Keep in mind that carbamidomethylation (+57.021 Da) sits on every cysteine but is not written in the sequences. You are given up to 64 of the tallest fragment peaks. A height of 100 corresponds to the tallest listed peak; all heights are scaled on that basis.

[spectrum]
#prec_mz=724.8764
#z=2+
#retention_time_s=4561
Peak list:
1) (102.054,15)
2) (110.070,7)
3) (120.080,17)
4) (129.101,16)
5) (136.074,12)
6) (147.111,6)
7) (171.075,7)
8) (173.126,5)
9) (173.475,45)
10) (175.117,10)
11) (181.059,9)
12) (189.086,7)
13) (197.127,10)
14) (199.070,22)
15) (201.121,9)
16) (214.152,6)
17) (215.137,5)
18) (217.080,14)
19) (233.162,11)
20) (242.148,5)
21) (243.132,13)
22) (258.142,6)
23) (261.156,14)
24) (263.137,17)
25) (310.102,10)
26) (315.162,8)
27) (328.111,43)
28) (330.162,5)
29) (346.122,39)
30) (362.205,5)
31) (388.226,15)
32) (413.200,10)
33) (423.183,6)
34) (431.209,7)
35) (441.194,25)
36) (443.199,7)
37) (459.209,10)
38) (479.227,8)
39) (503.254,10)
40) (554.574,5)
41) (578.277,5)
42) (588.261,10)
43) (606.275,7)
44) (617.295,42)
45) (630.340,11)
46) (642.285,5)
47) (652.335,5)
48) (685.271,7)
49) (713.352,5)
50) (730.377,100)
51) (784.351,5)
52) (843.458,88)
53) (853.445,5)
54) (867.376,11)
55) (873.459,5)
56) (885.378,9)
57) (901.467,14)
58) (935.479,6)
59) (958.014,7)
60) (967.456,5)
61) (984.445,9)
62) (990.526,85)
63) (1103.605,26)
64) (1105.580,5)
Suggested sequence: ESELFILNDNVR (confident)
Precursor error: +5.2 ppm | Explained intensity: 67% | Backbone bonds with an ion: 9 of 11 | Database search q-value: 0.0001 | Taxon: Labeo rohita | Residues whose order the peaks leave open: E1-S2, N10-V11
Fragment annotation: y1 at 175.12, y3 at 388.23, y4 at 503.25, y5 at 617.30, y6 at 730.38, y7 at 843.46, y8 at 990.53, y9 at 1103.61, b2 at 217.08, b3 at 346.12, b4 at 459.21, b5 at 606.28, y6-NH3 at 713.35, b2-H2O at 199.07, b3-H2O at 328.11, b4-H2O at 441.19, b5-H2O at 588.26, a1 at 102.05, a2 at 189.09, a4 at 431.21, a5 at 578.28, int(EL-CO) at 215.14, int(LF-CO) at 233.16, int(EL) at 243.13, int(LF) at 261.16, int(SEL) at 330.16, immonium F at 120.08

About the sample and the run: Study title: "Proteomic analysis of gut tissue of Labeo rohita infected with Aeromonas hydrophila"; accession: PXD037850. Material from Labeo rohita was analysed. For digestion, trypsin was used. Precursors were fragmented using HCD; instrument: Orbitrap Fusion.